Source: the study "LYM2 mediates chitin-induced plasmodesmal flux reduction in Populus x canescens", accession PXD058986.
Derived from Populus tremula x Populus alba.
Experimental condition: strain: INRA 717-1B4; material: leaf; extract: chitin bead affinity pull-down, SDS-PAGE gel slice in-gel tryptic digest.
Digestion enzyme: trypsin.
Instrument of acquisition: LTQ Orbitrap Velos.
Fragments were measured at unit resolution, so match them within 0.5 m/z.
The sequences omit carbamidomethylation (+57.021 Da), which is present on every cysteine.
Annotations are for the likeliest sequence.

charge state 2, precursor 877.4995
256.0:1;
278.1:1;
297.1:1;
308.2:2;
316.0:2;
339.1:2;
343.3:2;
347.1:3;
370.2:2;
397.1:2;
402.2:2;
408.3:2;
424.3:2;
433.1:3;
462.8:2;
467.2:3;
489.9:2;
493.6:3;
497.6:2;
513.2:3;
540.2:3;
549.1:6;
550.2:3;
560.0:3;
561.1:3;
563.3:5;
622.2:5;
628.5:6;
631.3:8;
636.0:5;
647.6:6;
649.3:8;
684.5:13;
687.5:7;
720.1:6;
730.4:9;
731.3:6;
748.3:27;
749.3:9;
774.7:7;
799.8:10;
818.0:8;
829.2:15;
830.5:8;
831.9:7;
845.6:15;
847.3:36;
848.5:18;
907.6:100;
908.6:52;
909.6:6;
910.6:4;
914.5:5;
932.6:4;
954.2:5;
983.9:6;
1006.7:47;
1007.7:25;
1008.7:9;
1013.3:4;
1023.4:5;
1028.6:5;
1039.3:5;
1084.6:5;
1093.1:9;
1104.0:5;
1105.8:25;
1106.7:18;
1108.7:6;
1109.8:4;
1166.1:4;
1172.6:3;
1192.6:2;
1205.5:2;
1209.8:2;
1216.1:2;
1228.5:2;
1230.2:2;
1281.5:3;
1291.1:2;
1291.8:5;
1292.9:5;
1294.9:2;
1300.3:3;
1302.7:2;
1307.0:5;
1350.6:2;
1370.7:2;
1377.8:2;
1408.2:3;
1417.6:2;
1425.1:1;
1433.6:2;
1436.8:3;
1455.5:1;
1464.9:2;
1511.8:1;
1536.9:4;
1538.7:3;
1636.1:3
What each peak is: [(907.6, "y9"), (908.6, "y9 M+1"), (1006.7, "y10"), (847.3, "b7"), (748.3, "b6"), (1007.7, "y10 M+1"), (1105.8, "y11"), (1106.7, "y11 M+1"), (848.5, "b7 M+1"), (749.3, "b6 M+1"), (730.4, "b6-H2O"), (631.3, "b5-H2O"), (649.3, "b5"), (1291.8, "y12"), (1292.9, "y12 M+1"), (402.2, "y4")]
Proposed sequence: VTDM(+15.99)WVVPPVVLALAK (probable)
Mods: oxidation on M4 | Chemical formula: C83H136N18O21S | Precursor error: -0.2 ppm | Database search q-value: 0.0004 | From protein: 4-coumarate--CoA ligase (POPTR_004G102000, B9H3P7) | Measured neutral mass: 1752.984 Da | Order taken from the database: V1-M4, P8-L12, A13-K16